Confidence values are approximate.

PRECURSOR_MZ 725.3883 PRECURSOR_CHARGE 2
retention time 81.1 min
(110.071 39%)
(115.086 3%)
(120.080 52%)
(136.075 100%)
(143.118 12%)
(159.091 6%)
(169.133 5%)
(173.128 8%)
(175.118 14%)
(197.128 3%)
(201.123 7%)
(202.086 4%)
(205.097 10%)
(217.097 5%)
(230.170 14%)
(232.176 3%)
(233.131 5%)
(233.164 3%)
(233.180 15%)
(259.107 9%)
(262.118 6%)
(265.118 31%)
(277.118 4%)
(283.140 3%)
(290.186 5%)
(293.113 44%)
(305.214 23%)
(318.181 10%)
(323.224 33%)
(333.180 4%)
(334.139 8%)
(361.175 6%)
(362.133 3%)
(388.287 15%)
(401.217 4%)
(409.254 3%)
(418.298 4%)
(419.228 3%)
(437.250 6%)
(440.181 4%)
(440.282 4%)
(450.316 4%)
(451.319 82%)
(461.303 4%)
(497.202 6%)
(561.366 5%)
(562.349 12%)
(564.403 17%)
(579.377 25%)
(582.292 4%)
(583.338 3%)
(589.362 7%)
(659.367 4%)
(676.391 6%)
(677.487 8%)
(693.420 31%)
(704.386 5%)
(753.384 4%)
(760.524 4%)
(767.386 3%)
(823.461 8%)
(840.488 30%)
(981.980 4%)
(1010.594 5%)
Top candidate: YEFGIFNQK[+304.2071] (very high)
PTMs: a TMTpro tag on K9
Theoretical neutral mass: 1448.7625 Da
Explained intensity: 62%
Bonds covered: 7 of 8
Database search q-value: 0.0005
Precursor neutral mass: 1448.762 Da
Residues whose order the peaks leave open: Y1-E2
Interpreted peaks:
136.075: immonium Y
451.319: y1
120.080: immonium F
293.113: b2
693.420: y3
265.118: a2
840.488: y4
579.377: y2
305.214: cleaved tag
562.349: y2-NH3
318.181: int FGI
205.097: int FG
259.107: int EF-H2O
823.461: y4-NH3
334.139: int EFG
497.202: b4
676.391: y3-NH3
262.118: int FN
561.366: y2-H2O
1010.594: y6
277.118: int EF
440.181: b3

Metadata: The sample was taken from Homo sapiens. Digestion was done with trypsin. Spectra were recorded on Orbitrap Exploris 480 using HCD fragmentation.